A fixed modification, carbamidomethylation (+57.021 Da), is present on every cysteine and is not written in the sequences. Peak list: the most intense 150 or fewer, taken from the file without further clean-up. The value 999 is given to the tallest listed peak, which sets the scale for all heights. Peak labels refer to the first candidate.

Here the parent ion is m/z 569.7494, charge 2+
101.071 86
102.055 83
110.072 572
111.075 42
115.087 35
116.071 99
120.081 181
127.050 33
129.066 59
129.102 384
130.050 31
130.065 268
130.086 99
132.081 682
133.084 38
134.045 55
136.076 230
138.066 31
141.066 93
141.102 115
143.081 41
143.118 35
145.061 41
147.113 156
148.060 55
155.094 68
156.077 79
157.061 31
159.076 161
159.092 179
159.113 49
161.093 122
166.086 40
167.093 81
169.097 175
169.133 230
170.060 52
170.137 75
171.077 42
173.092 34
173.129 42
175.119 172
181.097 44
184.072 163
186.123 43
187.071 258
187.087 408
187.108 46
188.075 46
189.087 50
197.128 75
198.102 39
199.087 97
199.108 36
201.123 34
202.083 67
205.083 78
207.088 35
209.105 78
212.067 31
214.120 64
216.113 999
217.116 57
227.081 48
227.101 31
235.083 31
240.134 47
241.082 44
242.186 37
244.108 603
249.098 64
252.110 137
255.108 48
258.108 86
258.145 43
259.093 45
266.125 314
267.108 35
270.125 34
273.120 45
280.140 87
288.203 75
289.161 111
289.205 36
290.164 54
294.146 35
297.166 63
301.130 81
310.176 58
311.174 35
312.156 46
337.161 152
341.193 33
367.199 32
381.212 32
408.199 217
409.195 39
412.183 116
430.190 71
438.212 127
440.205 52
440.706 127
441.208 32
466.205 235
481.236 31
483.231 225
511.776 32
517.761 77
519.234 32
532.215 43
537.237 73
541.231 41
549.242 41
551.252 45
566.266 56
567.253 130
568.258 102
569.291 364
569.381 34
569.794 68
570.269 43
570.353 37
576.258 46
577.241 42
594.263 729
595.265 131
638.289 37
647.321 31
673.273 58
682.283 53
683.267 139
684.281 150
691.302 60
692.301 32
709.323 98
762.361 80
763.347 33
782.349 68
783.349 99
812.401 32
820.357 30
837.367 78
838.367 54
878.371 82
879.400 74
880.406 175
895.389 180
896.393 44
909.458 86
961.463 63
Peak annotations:
101.071 → Imm-Q
102.055 → Imm-E
110.072 → Imm-H
111.075 → Imm-H M+1
134.045 → y1
159.092 → Imm-W
187.071 → y2-H2O
188.075 → y2-H2O M+1
205.083 → y2
216.113 → a2
217.116 → a2 M+1
244.108 → b2
258.108 → internal-GEA
280.140 → internal-AAH
301.130 → b3
337.161 → internal-AHQ
408.199 → internal-AAHQ
412.183 → y4-H2O
430.190 → y4
541.231 → y10^2
549.242 → y5-H2O
567.253 → y5
638.289 → y6
691.302 → b7-H2O
692.301 → b7-H2O M+1
709.323 → y7
820.357 → y8-H2O
837.367 → b8
838.367 → b8 M+1
878.371 → y9-NH3
895.389 → y9
896.393 → y9 M+1
Proposed sequence: GWGEAAHQPAD
Est. probability: 99%
Modified residues: none; Chemical formula: C49H67N15O17; Calculated monoisotopic mass: 1137.4839 Da; Mass error: +0.3 ppm; Explained intensity: 30%; Bonds covered: 10 of 10; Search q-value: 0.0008; Protein: Acetyl-CoA acetyltransferase (ERG10, P41338); Protein positions: 282-292; Observed mass: 1137.484 Da; Termini: one end was not made by the enzyme

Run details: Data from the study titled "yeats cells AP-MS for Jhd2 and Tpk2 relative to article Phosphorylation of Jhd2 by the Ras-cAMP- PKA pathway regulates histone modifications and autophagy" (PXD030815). The sample derives from Saccharomyces cerevisiae. Experimental condition: material: affinity-purified protein complexes from cell lysate; medium: YPD rich medium; time: grown to OD600 1.0; extract: anti-FLAG or IgG bead affinity purification, on-bead trypsin digest. Protein cleavage by trypsin. Which instrument and fragmentation? Q Exactive HF and HCD.